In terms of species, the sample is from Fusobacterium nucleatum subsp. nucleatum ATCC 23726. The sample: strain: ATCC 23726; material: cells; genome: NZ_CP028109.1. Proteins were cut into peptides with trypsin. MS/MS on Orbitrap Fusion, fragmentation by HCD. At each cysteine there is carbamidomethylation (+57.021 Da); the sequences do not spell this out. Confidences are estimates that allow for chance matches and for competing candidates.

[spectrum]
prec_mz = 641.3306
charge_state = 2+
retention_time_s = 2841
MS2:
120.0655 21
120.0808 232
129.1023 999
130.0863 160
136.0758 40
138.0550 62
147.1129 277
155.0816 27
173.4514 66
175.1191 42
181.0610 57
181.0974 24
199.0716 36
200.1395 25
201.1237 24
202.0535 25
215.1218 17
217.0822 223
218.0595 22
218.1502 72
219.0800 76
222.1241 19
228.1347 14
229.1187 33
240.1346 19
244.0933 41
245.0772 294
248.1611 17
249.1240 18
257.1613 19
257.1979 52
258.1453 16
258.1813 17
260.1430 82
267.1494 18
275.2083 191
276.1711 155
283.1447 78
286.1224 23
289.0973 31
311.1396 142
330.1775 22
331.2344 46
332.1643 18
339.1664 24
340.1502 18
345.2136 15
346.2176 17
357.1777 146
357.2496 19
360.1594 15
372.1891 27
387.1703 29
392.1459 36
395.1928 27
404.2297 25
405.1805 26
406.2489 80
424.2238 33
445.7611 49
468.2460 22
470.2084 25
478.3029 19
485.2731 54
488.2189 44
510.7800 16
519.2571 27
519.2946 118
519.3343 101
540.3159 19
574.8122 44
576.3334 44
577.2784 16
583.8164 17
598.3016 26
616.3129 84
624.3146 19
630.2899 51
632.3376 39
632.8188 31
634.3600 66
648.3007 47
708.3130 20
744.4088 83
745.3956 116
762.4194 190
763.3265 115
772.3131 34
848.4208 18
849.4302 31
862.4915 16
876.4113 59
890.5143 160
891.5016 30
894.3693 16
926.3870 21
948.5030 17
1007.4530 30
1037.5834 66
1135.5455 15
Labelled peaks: 120.0808 Imm-F; 129.1023 y1-H2O; 130.0863 y1-NH3; 147.1129 y1; 201.1237 internal-DL-CO; 217.0822 a2; 229.1187 internal-DL; 244.0933 internal-QD; 245.0772 b2; 257.1613 internal-KQ; 257.1979 y2-H2O; 258.1813 y2-NH3; 260.1430 internal-MK; 275.2083 y2; 276.1711 internal-FK; 357.1777 internal-QDL; 360.1594 internal-DLM; 372.1891 internal-KQD; 392.1459 b3; 404.2297 internal-FKQ; 406.2489 y3; 445.7611 y7++; 485.2731 internal-KQDL; 488.2189 internal-QDLM; 510.7800 y8-NH3++; 519.2571 internal-FKQD; 519.2946 y8++; 519.3343 y4; 574.8122 y9-H2O++; 583.8164 y9++; 630.2899 b5-H2O; 632.8188 parent-NH3++; 634.3600 y5; 648.3007 b5; 744.4088 y6-H2O; 745.3956 y6-NH3; 762.4194 y6; 763.3265 b6; 848.4208 a7; 876.4113 b7; 890.5143 y7; 1007.4530 b8; 1037.5834 y8; 1135.5455 b9
Call: DEFKQDLMKK, 99%
Mods: none | Monoisotopic mass: 1280.6435 Da | Share of listed intensity explained: 72% | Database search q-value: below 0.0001 | Source protein: UDP-N-acetylglucosamine 4,6-dehydratase (pseB, D5RFG3) | Organism: Fusobacterium nucleatum | Precursor neutral mass: 1280.647 Da